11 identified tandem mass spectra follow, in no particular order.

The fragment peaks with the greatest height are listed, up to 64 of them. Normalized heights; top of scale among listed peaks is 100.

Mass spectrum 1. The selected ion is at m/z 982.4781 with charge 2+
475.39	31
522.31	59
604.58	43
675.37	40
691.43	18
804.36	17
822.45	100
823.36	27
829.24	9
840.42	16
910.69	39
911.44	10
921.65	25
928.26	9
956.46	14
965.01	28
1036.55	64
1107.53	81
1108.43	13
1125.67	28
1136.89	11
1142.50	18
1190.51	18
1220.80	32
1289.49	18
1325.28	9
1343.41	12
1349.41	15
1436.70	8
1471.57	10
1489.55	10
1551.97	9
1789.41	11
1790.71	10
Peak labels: 475.39 = y3, 604.58 = y4, 675.37 = y5, 822.45 = y6, 921.65 = y7, 1036.55 = y8, 1107.53 = y9, 1220.80 = y10, 1349.41 = y11, 1436.70 = y12, 1142.50 = b12, 1289.49 = b13, 1489.55 = b15, 804.36 = y6-H2O, 840.42 = b9-NH3, 911.44 = b10-NH3, 1125.67 = b12-NH3, 1471.57 = b15-H2O, 823.36 = y6 isotope, 1108.43 = y9 isotope
Best hit: VGGLSNSEIADVFAEWNR, very high, 99%

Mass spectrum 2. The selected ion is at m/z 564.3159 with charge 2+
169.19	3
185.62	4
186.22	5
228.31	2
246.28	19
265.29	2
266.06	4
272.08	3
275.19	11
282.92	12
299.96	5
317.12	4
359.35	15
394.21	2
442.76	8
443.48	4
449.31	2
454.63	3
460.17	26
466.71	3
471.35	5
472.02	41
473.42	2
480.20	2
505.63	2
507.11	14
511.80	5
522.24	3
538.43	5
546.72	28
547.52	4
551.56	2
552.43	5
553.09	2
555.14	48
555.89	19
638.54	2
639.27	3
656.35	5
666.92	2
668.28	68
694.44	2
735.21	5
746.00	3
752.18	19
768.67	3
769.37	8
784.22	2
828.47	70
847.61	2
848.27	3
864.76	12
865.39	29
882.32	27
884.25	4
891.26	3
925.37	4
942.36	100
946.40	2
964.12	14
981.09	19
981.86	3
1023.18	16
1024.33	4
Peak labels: 246.28 = y2, 359.35 = y3, 668.28 = y6, 828.47 = y7, 942.36 = y8, 472.02 = y8++, 507.11 = y9++, 186.22 = b2, 299.96 = b3, 460.17 = b4, 656.35 = b6, 769.37 = b7, 882.32 = b8, 282.92 = b3-NH3, 639.27 = b6-NH3, 752.18 = b7-NH3, 865.39 = b8-NH3, 272.08 = a3, 555.14 = precursor-H2O++
Best hit: NANC(+57.02)PVLIVK, very high, 99%

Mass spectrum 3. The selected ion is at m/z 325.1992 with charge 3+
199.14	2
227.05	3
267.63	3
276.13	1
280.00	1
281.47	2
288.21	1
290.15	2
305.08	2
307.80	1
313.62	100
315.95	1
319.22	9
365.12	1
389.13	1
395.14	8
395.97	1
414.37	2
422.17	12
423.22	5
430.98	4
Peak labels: 395.14 = y3, 290.15 = b5++, 319.22 = precursor-H2O+++, 395.97 = y3 isotope
Best hit: KVHTIFTK, high, 90%

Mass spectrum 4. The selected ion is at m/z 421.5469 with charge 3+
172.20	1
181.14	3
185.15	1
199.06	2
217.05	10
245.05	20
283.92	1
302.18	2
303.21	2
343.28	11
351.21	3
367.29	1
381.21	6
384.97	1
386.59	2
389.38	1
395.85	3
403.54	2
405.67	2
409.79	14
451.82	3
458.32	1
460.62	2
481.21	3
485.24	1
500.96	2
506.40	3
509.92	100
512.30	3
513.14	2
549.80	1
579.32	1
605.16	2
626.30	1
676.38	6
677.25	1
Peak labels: 343.28 = y3, 605.16 = y5, 481.21 = y8++, 509.92 = y9++, 245.05 = b2, 460.62 = b8++, 512.30 = b5-H2O, 451.82 = b8-H2O++, 217.05 = a2
Best hit: DEGLDKFDPVK, very high, 99%

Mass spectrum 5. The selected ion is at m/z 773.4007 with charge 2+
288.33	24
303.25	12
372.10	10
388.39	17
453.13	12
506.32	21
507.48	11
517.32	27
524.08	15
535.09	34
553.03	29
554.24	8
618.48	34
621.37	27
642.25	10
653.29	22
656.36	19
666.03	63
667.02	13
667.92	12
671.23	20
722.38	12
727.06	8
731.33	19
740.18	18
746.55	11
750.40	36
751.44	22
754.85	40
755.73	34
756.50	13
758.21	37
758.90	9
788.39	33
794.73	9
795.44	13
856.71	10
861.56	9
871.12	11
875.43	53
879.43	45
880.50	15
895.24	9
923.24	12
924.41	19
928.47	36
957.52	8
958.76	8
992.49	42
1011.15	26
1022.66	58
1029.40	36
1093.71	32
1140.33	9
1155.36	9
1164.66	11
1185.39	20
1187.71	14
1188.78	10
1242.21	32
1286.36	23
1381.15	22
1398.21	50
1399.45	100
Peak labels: 388.39 = y3, 517.32 = y4, 618.48 = y5, 731.33 = y6, 788.39 = y7, 875.43 = y8, 1022.66 = y9, 1093.71 = y10, 1164.66 = y11, 656.36 = y12++, 453.13 = b4, 524.08 = b5, 671.23 = b6, 758.21 = b7, 928.47 = b9, 1029.40 = b10, 1286.36 = b12, 1399.45 = b13, 506.32 = b5-H2O, 653.29 = b6-H2O, 740.18 = b7-H2O
Best hit: SFFAAFSGLTEQIK, very high, 99%

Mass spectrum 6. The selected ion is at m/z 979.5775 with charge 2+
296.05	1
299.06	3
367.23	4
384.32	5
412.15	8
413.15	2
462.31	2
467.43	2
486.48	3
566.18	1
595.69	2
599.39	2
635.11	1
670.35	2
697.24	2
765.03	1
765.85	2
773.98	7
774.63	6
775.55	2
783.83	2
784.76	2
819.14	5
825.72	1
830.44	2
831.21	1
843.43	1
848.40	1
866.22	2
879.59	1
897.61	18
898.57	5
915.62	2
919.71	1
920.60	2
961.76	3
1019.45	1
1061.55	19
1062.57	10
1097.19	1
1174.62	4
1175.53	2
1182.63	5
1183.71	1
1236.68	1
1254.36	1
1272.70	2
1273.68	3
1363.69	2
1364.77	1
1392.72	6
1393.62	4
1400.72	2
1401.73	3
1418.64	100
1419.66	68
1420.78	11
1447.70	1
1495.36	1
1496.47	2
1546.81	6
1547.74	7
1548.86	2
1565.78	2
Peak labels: 1061.55 = y9, 1174.62 = y10, 1418.64 = y12, 1546.81 = y13, 773.98 = y13++, 830.44 = y14++, 299.06 = b4, 412.15 = b5, 1363.69 = b13, 1565.78 = b15, 1401.73 = y12-NH3, 1547.74 = b15-H2O, 384.32 = a5, 897.61 = b9 or b17-H2O++, 413.15 = b5 isotope, 1062.57 = y9 isotope, 1175.53 = y10 isotope, 1364.77 = b13 isotope, 1419.66 = y12 isotope
Best hit: GGLALKPFLPQLQTTFVK, high, 90%

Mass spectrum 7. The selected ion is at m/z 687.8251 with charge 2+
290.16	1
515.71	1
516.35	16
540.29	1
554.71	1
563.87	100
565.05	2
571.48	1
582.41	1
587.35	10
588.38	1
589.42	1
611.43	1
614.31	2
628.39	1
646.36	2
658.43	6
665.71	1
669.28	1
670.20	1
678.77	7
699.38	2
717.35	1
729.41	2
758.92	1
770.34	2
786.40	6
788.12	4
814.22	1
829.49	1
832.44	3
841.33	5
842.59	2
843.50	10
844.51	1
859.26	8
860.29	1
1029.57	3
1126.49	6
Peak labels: 290.16 = y2, 516.35 = y4, 587.35 = y5, 658.43 = y6, 729.41 = y7, 786.40 = y8, 843.50 = y9, 1029.57 = y10, 1126.49 = y11, 563.87 = y11++, 614.31 = y12++, 646.36 = b6, 717.35 = b7, 770.34 = b8-H2O, 841.33 = b9-H2O, 678.77 = precursor-H2O++, 588.38 = y5 isotope, 844.51 = y9 isotope
Best hit: FTPWGGAAAPEDR, very high, 99%

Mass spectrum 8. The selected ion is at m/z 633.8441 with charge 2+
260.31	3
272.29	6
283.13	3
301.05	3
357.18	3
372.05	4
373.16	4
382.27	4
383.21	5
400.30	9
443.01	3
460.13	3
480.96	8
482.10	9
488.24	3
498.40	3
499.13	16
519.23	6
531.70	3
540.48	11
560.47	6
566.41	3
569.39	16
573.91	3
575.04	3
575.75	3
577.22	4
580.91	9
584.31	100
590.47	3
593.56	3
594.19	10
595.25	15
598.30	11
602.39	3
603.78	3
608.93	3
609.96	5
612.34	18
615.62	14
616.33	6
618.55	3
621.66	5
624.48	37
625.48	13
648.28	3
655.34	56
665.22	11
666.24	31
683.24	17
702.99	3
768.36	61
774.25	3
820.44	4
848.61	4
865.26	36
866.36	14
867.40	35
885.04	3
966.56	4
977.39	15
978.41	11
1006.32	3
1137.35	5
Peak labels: 272.29 = y2, 584.31 = y5, 655.34 = y6, 768.36 = y7, 867.40 = y8, 966.56 = y9, 569.39 = y11++, 301.05 = b3, 400.30 = b4, 499.13 = b5, 612.34 = b6, 683.24 = b7, 566.41 = y5-H2O, 283.13 = b3-H2O, 382.27 = b4-H2O, 383.21 = b4-NH3, 482.10 = b5-NH3, 594.19 = b6-H2O, 595.25 = b6-NH3, 665.22 = b7-H2O, 666.24 = b7-NH3, 977.39 = b10-H2O, 372.05 = a4, 624.48 = precursor-H2O++
Best hit: EGNVVLAPTNPR, very high, 99%

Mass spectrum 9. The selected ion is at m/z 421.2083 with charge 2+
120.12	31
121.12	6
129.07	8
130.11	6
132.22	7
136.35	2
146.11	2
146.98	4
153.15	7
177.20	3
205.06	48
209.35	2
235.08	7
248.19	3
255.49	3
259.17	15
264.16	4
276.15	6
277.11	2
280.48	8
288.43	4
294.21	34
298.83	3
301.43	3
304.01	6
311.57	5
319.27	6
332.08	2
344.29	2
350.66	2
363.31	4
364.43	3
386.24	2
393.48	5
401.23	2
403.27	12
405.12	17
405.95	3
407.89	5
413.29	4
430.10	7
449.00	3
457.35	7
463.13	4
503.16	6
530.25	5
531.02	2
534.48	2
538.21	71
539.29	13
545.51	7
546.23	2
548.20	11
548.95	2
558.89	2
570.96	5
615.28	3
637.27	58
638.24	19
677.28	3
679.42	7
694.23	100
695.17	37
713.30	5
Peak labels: 146.98 = y1, 294.21 = y2, 538.21 = y4, 637.27 = y5, 694.23 = y6, 205.06 = b2, 548.20 = b5, 129.07 = y1-H2O, 405.12 = y3-H2O, 401.23 = b4-H2O, 530.25 = b5-H2O, 405.95 = y3-H2O isotope, 539.29 = y4 isotope, 638.24 = y5 isotope
Best hit: FGVDEFK, high, 95%

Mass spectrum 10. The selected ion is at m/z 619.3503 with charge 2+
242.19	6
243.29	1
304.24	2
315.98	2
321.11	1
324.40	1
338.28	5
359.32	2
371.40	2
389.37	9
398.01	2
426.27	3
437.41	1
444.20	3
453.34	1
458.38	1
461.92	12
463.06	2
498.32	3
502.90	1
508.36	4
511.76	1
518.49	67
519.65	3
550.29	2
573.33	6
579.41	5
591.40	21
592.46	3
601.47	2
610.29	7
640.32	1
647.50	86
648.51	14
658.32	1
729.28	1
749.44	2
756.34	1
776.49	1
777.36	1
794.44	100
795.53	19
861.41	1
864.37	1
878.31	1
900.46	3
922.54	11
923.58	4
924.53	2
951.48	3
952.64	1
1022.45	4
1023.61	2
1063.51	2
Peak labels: 338.28 = y2, 550.29 = y4, 647.50 = y5, 794.44 = y6, 922.54 = y7, 461.92 = y7++, 518.49 = y8++, 444.20 = b4, 591.40 = b5, 900.46 = b8, 1063.51 = b9, 426.27 = b4-H2O, 573.33 = b5-H2O, 610.29 = precursor-H2O++, 592.46 = b5 isotope, 648.51 = y5 isotope, 795.53 = y6 isotope, 923.58 = y7 isotope
Best hit: SDIKFPLVYR, very high, 99%

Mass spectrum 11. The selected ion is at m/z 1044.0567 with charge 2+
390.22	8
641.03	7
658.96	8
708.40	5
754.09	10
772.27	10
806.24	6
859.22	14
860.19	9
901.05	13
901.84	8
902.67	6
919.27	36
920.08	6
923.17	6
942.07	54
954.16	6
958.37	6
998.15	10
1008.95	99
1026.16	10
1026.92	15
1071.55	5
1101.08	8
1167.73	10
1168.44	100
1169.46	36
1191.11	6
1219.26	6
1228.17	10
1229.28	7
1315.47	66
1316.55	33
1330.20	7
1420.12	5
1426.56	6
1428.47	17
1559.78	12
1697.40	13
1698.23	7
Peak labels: 390.22 = y3, 859.22 = y7, 958.37 = y8, 1071.55 = y9, 1168.44 = y10, 1315.47 = y11, 1428.47 = y12, 1559.78 = y13, 923.17 = y16++, 658.96 = b6, 772.27 = b7, 919.27 = b8, 1228.17 = b11, 641.03 = b6-H2O, 754.09 = b7-H2O, 901.05 = b8-H2O, 998.15 = b9-H2O, 860.19 = y7 isotope, 920.08 = b8 isotope, 1169.46 = y10 isotope, 1229.28 = b11 isotope, 1316.55 = y11 isotope
Best hit: EILGDMLFPLVEQLVNEK, very high, 99%

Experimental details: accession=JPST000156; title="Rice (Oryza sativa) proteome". This sample is of Oryza sativa origin. Shotgun proteogenomics of undifferentiated cultured rice cells to build a proteome database that maps peptides to the rice genome and finds novel gene features. Tryptic digests were analysed unfractionated or after strong cation exchange or isoelectric focusing fractionation. Tryptic digests of cultured rice cell proteins, optionally fractionated by SCX or IEF; nanoLC-MS/MS on an LTQ Orbitrap hybrid ion trap-orbitrap. Protein digestion was performed with trypsin. Source instrument: LTQ Orbitrap. Fragment masses are of low resolution, good to about 0.5 m/z.